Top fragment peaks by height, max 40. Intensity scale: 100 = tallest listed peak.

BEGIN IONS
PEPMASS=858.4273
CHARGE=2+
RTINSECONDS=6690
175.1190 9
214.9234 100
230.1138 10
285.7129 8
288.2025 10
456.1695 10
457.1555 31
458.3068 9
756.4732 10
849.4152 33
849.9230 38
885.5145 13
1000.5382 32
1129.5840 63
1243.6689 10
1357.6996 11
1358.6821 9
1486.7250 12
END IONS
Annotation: [(175.1190, "y1 +R"), (288.2025, "y2 +I"), (458.3068, "y4 +AV"), (756.4732, "y7 +NAL"), (885.5145, "y8 +E"), (1000.5382, "y9 +D"), (1129.5840, "y10 +E"), (1357.6996, "y12 +DI"), (1486.7250, "y13 +E"), (230.1138, "b2 +QT"), (456.1695, "b4-18"), (457.1555, "b4-17"), (849.4152, "parent-18^2"), (849.9230, "parent-18^2 13C")]
Top hit: QTEDIEDENALAVIR (prob. 99%)
Modifications: none; Monoisotopic mass: 1714.8374 Da; Explained intensity: 70%; Backbone bonds with an ion: 9 of 14; Neutral mass: 1714.840 Da; Residues the ladder does not order: Q1-T2, D4-I5, N9-L11, A12-V13

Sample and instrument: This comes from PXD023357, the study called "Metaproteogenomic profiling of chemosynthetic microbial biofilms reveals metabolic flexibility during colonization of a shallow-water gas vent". Conditions of this sample: organism: microbial mat metagenome (Epsilon- and Gammaproteobacteria); material: filamentous microbial biofilm; setting: shallow-water marine gas vent, about 3 m depth; extract: total protein, Laemmli buffer and urea, in-gel trypsin digest; method: label-free nanoLC-MS/MS, C18, Q Exactive HF, data-dependent acquisition. enzyme=trypsin.